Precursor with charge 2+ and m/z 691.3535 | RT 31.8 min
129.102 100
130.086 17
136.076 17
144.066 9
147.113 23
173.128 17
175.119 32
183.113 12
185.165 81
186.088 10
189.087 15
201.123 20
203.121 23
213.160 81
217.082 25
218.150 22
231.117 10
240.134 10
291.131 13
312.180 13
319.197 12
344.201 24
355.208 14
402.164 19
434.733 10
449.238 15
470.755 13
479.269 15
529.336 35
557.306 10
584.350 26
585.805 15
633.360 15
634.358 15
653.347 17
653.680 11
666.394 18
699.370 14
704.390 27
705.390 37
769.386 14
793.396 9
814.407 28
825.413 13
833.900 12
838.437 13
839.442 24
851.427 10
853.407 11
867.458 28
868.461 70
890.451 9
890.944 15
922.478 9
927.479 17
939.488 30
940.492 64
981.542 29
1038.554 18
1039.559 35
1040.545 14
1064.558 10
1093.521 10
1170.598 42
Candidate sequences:
* DTGQLYAALHHR (strong, 90%)
Modifications: none; Theoretical neutral mass: 1380.6898 Da; Error: +1.9 ppm; Intensity explained: 14%; Cleavages seen: 8 of 11; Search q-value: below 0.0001; Order taken from the database: D1-T2, G3-Q4, A8-L9
Explained peaks: 136.076: imm Y; 175.119: y1; 189.087: a2; 217.082: b2; 312.180: y2; 402.164: b4; 449.238: y3; 633.360: y5; 704.390: y6; 867.458: y7
Likely co-fragmented peptide: VIMVTGDHPITAK [z=2] - 147.113: y1; 213.160: b2; 218.150: y2; 319.197: y3; 344.201: b3; 529.336: y5; 666.394: y6; 939.488: y9; 1038.554: y10

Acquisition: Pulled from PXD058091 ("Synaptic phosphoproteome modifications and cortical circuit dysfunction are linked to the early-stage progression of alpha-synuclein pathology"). The analysed material came from Mus musculus. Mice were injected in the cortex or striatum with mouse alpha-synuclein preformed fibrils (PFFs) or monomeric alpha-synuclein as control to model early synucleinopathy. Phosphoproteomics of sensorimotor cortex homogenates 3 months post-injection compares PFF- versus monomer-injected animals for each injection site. Experimental condition: strain: C57; material: sensorimotor cortex homogenate; treatment: alpha-synuclein preformed fibrils; time: 3 months post-injection; extract: phosphopeptide enrichment (PolyMAC). Digested with trypsin. Spectra from Orbitrap Fusion Lumos, fragmentation method HCD.